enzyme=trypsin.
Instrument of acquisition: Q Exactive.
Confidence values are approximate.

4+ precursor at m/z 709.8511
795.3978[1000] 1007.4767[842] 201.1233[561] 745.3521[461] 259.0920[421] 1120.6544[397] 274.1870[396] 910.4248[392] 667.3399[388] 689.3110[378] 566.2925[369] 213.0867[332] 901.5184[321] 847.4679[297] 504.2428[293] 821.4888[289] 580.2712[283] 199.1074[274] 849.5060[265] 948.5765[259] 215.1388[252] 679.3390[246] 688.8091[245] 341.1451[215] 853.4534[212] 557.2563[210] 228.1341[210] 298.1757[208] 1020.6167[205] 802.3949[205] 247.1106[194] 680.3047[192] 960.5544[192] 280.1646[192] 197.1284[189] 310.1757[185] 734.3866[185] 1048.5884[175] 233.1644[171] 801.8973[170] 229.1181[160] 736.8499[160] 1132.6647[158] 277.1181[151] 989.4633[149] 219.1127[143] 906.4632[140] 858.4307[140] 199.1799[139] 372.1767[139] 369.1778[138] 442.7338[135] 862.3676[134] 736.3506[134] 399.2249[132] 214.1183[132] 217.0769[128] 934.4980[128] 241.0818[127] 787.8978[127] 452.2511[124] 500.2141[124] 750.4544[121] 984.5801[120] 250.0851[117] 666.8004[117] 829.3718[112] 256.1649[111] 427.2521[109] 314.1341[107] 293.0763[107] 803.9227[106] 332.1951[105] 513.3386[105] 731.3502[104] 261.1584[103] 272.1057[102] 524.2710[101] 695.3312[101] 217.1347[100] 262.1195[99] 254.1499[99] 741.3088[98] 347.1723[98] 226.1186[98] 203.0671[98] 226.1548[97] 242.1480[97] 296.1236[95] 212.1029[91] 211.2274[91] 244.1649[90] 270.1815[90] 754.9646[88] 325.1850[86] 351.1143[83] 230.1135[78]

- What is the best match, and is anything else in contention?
  C[+57.0215]KDDELTHLYTLILNPDQTYEVR
How sure: secure, 99%

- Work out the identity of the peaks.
  b2-NH3	272.1057
y2	274.1870
int LNP	325.1850
int PDQ	341.1451
b8++	500.2141
y8++	504.2428
y4	566.2925
y5	667.3399
b11++	688.8091
b11++ M+1	689.3110
b12-H2O++	736.3506
b12-H2O++ M+1	736.8499
b12++	745.3521
y6	795.3978
b13++	801.8973
b13++ M+1	802.3949
b14++	858.4307
b7	862.3676
y7	910.4248
y8-H2O	989.4633
y8	1007.4767

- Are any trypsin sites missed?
  1, located after K2.

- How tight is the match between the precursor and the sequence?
  Computed m/z 709.8510, giving +0.1 ppm error.

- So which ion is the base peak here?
  m/z 795.3978 represents y6, namely the last 6 residues (QTYEVR), charge 1+.